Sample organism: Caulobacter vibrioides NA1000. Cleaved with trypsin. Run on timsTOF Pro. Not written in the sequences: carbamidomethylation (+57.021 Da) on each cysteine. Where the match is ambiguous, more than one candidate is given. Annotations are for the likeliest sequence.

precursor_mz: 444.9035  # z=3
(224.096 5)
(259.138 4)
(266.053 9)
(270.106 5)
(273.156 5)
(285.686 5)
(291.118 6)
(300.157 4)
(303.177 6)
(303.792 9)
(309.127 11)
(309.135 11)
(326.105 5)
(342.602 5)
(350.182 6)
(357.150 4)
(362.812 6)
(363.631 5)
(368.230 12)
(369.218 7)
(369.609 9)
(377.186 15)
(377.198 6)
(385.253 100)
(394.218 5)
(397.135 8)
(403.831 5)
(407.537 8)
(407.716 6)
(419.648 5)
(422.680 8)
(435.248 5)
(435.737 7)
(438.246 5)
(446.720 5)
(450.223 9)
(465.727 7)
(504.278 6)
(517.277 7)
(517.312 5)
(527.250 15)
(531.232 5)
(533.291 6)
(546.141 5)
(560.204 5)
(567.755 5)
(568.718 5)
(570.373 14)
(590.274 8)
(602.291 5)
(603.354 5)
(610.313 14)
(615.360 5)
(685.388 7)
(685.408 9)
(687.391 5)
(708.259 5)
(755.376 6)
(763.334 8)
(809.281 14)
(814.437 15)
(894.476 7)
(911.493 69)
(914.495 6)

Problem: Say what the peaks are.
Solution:
385.253 y3
570.373 y5
285.686 y5^2
685.408 y6
814.437 y7
911.493 y8
610.313 y11^2
763.334 b7
368.230 y3-17
894.476 y8-17
465.727 b9-18^2

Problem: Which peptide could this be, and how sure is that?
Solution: {"LGNHPEDGKPIR": "99%"}

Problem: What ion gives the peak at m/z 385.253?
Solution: m/z 385.253 is assigned as y3, that is, the last 3 residues (PIR), charge 1+.

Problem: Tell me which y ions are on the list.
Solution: y3, y5, y6, y7, y8 and y11.

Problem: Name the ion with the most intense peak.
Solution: The peak at m/z 385.253 comes from y3, that is, the last 3 residues (PIR), charge 1+.